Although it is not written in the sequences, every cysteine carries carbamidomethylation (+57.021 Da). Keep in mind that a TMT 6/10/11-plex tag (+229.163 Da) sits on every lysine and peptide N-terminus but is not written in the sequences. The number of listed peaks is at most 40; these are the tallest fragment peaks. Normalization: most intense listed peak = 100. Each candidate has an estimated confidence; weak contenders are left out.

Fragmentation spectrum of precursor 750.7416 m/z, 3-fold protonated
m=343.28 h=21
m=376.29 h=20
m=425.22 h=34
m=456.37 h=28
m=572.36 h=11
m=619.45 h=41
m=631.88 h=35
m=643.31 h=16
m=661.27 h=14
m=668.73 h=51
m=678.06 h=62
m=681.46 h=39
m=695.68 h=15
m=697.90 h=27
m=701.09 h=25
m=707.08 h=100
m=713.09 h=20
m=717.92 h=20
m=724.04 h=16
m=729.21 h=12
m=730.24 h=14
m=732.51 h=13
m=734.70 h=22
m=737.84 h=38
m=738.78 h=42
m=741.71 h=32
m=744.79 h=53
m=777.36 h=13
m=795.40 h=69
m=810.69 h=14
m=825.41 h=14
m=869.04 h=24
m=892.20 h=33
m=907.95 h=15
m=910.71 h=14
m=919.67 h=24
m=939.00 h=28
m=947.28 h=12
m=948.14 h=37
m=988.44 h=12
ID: KFDLGQDVIDFTGHSL (very strong)
Mods: only the fixed ones; Theoretical neutral mass: 2249.2098 Da; Share of listed intensity explained: 53%; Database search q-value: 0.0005; Protein's organism: Rattus norvegicus; Specificity: one end was not made by the enzyme; Order not fixed by the main ion series: K1-D3, L4-D7
Interpreted peaks:
b3++ 425.22
b7++ 631.88
y6-H2O 643.31
y6 661.27
b14+++ 678.06
b8++ 681.46
b15+++ 707.08
b9++ 737.84
parent-H2O+++ 744.79
b10++ 795.40
b11++ 869.04
b12-H2O++ 910.71
b12++ 919.67
b13-H2O++ 939.00
b13++ 948.14
y9 988.44

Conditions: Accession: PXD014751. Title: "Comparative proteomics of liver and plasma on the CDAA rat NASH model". Organism of origin: Rattus norvegicus. Sample conditions: strain: Han Wistar (RjHan:WI); time: 12 weeks on diet; diet: CDAA and CSAA animals mixed in one TMT plex. The proteins were cleaved with trypsin. The fragmentation method was CID, and the measurements were made on Orbitrap Fusion Lumos. The fragment scans are low resolution (about ±0.5 m/z).